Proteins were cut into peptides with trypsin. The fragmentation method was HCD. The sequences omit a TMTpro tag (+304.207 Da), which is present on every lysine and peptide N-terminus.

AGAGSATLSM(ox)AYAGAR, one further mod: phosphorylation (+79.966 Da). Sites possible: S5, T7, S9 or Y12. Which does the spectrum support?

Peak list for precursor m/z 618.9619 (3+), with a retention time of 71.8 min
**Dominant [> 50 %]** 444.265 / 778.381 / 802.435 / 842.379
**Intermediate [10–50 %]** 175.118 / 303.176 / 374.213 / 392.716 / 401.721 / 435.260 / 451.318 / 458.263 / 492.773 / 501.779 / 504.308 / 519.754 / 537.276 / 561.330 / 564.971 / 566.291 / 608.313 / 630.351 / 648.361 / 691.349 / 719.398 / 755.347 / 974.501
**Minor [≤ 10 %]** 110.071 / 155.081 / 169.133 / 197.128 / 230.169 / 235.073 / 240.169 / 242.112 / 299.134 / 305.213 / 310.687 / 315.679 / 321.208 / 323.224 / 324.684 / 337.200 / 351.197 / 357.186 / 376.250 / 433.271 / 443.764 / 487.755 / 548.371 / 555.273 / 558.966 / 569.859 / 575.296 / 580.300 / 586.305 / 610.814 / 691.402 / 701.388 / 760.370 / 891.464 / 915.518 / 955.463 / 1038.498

AGAGSAT(ph)LSM(ox)AYAGAR, modified at T7. The assignment to T7 agrees with b5 at 648.361 and b6 at 719.398, while the assignment to S5 does not. For y8 at 842.379 and y9 at 955.463, T7 gives a match and placement on S9 gives none. Looking at y5 at 537.276, y6 at 608.313 and y8 at 842.379, the match is with T7, not with Y12.

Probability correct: 99%
Ion assignments: {"778.381": "y8-CH4SO", "842.379": "y8", "802.435": "b7-H3PO4", "608.313": "y6", "648.361": "b5", "537.276": "y5", "561.330": "b4", "691.349": "y7-CH4SO", "719.398": "b6", "504.308": "b3", "755.347": "y7", "374.213": "y4", "630.351": "b5-H2O", "519.754": "y10-H3PO4²⁺", "303.176": "y3", "175.118": "y1", "433.271": "b2", "1038.498": "y10-H3PO4", "915.518": "b8-H3PO4", "376.250": "b1", "305.213": "whole tag", "586.305": "p-H3PO4³⁺", "891.464": "y9-CH4SO", "701.388": "b6-H2O", "955.463": "y9", "691.402": "a6", "235.073": "int SM(ox)", "555.273": "y11-H3PO4²⁺", "357.186": "y4-NH3"}